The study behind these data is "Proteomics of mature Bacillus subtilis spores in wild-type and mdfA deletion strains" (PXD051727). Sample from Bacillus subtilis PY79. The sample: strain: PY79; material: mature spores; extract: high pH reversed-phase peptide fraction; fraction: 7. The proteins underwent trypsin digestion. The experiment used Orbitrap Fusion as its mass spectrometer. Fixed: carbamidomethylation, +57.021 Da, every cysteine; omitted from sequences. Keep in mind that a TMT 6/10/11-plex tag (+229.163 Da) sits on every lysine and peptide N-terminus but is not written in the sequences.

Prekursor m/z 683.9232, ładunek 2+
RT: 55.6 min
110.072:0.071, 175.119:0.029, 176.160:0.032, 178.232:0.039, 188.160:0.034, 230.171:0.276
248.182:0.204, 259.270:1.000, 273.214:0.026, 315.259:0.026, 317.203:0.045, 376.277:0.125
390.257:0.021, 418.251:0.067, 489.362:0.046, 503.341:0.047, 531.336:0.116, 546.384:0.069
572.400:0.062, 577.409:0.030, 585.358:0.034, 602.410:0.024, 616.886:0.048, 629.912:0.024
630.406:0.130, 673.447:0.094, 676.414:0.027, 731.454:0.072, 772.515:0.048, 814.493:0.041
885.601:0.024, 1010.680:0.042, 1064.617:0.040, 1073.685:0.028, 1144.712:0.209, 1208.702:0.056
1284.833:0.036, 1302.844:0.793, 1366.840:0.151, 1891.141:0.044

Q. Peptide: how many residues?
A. A total of 8 residues.

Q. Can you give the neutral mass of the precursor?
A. Result 1365.832 Da; calc: (m/z − 1.00728) × 2.

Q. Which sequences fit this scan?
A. STLVTM[Oxidation]LK
Chance of being right: 0.99
Competing matches: none close

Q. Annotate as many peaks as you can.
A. 230.17 is tag ion | 1366.84 is precursor | 630.41 is b(4) | 376.28 is y(1) | 531.34 is b(3) | 673.45 is y(4)-CH4SO | 731.45 is b(5) | 418.25 is b(2) | 572.40 is y(3)-CH4SO | 772.52 is y(5)-CH4SO | 503.34 is a(3) | 489.36 is y(2) | 317.20 is b(1) | 814.49 is b(6)-CH4SO | 885.60 is y(6)-CH4SO | 602.41 is a(4) | 390.26 is a(2)

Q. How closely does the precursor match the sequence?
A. We calculate m/z 683.9226, so the error is +0.8 ppm.

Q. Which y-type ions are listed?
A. y1 and y2.